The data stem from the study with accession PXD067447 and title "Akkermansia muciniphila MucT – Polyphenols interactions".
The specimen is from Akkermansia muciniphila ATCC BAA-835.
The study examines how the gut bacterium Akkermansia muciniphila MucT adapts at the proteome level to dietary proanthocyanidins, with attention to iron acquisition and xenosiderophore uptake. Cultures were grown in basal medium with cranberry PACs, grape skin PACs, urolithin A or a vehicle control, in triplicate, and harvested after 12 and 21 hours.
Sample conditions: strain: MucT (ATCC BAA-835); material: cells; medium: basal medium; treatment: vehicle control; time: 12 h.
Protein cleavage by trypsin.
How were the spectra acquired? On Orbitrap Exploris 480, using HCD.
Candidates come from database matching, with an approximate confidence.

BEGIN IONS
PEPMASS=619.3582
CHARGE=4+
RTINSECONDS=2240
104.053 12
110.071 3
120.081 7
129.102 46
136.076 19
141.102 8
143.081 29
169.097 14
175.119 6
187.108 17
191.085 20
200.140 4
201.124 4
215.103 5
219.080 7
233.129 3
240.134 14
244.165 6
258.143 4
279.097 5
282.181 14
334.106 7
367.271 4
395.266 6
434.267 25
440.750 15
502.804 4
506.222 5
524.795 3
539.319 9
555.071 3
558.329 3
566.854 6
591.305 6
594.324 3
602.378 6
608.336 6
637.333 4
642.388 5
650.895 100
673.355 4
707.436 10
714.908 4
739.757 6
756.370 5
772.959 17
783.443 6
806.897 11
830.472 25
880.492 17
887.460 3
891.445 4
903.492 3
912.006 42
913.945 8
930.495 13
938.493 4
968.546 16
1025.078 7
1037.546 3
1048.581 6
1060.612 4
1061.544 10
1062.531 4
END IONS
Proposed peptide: KEPALIYDMLPAKFTALQLRR [almost certain, 99%]
Modifications: none
Theoretical neutral mass: 2473.3879 Da
Mass error: +6.4 ppm
Intensity explained: 62%
Bonds covered: 13 of 20
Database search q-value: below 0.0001
From protein: NUDIX hydrolase (Amuc_0278, B2UMR4)
Protein's organism: Akkermansia muciniphila
Precursor neutral mass: 2473.404 Da
Peak labels: M immonium (104.053) | F immonium (120.081) | Y immonium (136.076) | b3-H2O++ (169.097) | y1 (175.119) | int. AK (200.140) | b2-H2O (240.134) | b2 (258.143) | int. YD (279.097) | int. PAL (282.181) | int. PALI (395.266) | y11+++ (434.267) | y8++ (502.804) | b5 (539.319) | y19++++ (555.071) | int. PALIY (558.329) | y9++ (566.854) | y10++ (602.378) | y15+++ (608.336) | y11-NH3++ (642.388) | y11++ (650.895) | int. PALIYD (673.355) | y12++ (707.436) | y19+++ (739.757) | y13++ (772.959) | y14++ (830.472) | y15-NH3++ (903.492) | y15++ (912.006) | b8 (930.495) | y16++ (968.546) | y17++ (1025.078) | y18++ (1060.612) | b9 (1061.544)
Probably co-isolated: SMDVTGYSTKIAGEVKDFDPAPYFKTPK, 5+, precursor 619.31. Ions: b2 (219.080) | y2 (244.165) | b3 (334.106) | y6 (783.443) | y7 (880.492) | y9 (1048.581)